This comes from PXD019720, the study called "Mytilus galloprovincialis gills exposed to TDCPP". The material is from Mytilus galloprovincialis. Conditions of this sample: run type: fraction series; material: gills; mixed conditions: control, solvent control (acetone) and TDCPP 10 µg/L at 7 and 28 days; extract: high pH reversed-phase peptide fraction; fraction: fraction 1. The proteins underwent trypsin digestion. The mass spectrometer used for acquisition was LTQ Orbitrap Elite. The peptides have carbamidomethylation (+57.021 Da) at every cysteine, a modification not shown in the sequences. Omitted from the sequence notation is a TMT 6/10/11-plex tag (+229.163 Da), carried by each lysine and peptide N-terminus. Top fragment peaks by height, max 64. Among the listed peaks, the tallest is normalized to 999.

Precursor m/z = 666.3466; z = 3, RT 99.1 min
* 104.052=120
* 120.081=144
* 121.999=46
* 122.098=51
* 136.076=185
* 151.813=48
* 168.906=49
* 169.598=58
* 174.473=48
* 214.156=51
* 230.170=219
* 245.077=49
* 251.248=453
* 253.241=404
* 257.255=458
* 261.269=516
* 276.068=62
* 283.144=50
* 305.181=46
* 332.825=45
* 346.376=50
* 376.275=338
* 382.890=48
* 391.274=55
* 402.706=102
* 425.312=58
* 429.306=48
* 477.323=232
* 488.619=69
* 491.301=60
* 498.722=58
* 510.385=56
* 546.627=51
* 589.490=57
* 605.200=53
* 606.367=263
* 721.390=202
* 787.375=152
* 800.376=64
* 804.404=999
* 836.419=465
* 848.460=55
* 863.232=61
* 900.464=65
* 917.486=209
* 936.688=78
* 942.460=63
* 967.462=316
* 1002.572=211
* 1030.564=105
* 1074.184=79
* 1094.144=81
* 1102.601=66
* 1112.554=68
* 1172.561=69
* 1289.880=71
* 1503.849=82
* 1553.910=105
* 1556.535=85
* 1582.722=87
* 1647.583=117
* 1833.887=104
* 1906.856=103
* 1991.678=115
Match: RSDTDILMDDETK
Probability correct: 99%
Elemental formula: C77[13C]8H143N19[15N]2O31S | Intensity explained: 45% | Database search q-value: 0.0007 | Source protein: Solute carrier family 66 member 2 (MGAL_10B059205, A0A8B6E042) | Position in protein: 298-310 | Species: Mytilus galloprovincialis | Observed mass: 1996.018 Da
Annotated peaks: y1 (376.275) | y2 (477.323) | y3 (606.367) | y4 (721.390) | y5 (836.419) | y6 (967.462) | b5 (804.404) | b5^2 (402.706) | b6 (917.486) | b7 (1030.564) | b5-NH3 (787.375) | b6-NH3 (900.464) | a7 (1002.572) | immonium M (104.052) | tag ion (230.170)